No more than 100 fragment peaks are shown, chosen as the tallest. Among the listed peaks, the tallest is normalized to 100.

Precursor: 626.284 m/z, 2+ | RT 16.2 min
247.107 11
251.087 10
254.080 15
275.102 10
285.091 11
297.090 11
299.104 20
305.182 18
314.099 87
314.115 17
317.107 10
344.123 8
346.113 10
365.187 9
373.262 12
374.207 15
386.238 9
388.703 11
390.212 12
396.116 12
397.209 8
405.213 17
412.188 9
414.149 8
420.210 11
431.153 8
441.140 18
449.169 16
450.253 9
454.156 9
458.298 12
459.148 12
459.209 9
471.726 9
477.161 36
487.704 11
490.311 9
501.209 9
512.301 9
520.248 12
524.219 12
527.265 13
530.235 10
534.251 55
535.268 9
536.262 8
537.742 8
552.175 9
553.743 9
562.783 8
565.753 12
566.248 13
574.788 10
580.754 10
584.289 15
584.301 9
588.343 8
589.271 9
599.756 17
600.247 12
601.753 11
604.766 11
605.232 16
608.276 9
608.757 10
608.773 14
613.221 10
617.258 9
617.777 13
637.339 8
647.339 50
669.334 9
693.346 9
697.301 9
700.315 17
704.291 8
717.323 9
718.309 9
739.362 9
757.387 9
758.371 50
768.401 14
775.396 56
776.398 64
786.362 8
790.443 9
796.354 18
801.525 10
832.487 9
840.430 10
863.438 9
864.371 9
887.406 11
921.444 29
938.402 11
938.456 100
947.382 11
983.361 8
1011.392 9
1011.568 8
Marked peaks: 305.182: y3; 420.210: y4; 534.251: y5; 647.339: y6; 775.396: y7; 938.456: y8; 314.099: b3; 477.161: b4; 605.232: b5; 718.309: b6; 947.382: b8; 757.387: y7-H2O; 758.371: y7-NH3; 921.444: y8-NH3; 459.148: b4-H2O; 449.169: a4; 405.213: YQL internal
Top hit: SN(-nh3)EYQLNDSAK (0.70)
Precursor neutral mass: 1250.553 Da

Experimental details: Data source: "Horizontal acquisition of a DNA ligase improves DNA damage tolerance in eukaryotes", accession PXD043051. Organism(s): Adineta vaga. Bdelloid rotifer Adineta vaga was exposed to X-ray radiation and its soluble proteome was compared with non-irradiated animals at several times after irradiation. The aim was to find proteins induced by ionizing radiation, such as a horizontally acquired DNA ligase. Enzyme: trypsin. Mass spectrometer: timsTOF Pro.